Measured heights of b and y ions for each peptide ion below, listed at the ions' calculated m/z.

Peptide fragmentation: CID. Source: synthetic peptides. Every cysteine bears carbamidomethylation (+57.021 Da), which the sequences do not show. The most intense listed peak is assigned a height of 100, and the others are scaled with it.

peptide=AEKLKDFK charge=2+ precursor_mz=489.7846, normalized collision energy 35
147.113 2 y1
201.087 2 b2
294.181 100 y2
329.182 1 b3
389.745 15 y6 2+
409.208 6 y3
442.266 7 b4
454.266 3 y7 2+
537.303 4 y4
570.361 5 b5
650.387 12 y5
685.388 77 b6
778.482 5 y6
832.456 3 b7

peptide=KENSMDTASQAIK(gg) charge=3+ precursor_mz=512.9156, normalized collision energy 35
261.156 100 y1
287.171 2 y4 2+
295.634 1 b5 2+
330.687 6 y5 2+
353.147 2 b6 2+
366.206 2 y6 2+
372.188 2 b3
374.240 38 y2
403.671 9 b7 2+
416.730 4 y7 2+
439.190 8 b8 2+
445.277 13 y3
459.220 3 b4
474.243 7 y8 2+
482.706 7 b9 2+
546.735 10 b10 2+
573.336 26 y4
582.253 83 b11 2+
590.260 4 b5
638.796 93 b12 2+
660.367 22 y5
705.287 5 b6
731.405 4 y6
806.335 3 b7
832.452 1 y7
877.372 4 b8
947.479 1 y8
1163.500 3 b11

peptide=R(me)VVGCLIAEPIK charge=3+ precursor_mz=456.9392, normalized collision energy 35
147.113 2 y1
185.134 2 b3 2+
213.645 2 b4 2+
243.650 1 y4 2+
270.192 1 b2
279.168 4 y5 2+
293.660 11 b5 2+
335.710 45 y6 2+
350.202 40 b6 2+
357.250 5 y3
369.261 2 b3
392.252 28 y7 2+
406.744 100 b7 2+
426.282 4 b4
442.263 26 b8 2+
472.268 1 y8 2+
486.292 14 y4
500.778 2 y9 2+
506.784 9 b9 2+
550.313 2 y10 2+
555.310 4 b10 2+
557.329 83 y5
586.313 27 b5
599.847 7 y11 2+
611.852 12 b11 2+
670.413 44 y6
699.397 38 b6
783.497 7 y7
812.481 1 b7

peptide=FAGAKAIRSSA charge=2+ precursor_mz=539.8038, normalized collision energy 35
219.113 12 b2
276.134 26 b3
347.171 12 b4
366.722 12 y7 2+
402.240 8 y8 2+
408.248 14 b8 2+
420.220 17 y4
430.751 74 y9 2+
451.764 11 b9 2+
466.270 49 y10 2+
475.266 15 b5
495.280 17 b10 2+
533.304 23 y5
546.303 4 b6
604.341 100 y6
659.388 6 b7
732.436 57 y7
803.473 13 y8
815.489 3 b8
860.495 31 y9
931.532 7 y10

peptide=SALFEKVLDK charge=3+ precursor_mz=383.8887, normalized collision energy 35
131.574 7 y2 2+
159.076 8 b2
262.140 1 y2
272.160 2 b3
366.219 12 y6 2+
375.224 5 y3
439.753 10 y7 2+
474.292 1 y4
496.295 100 y8 2+
531.813 8 y9 2+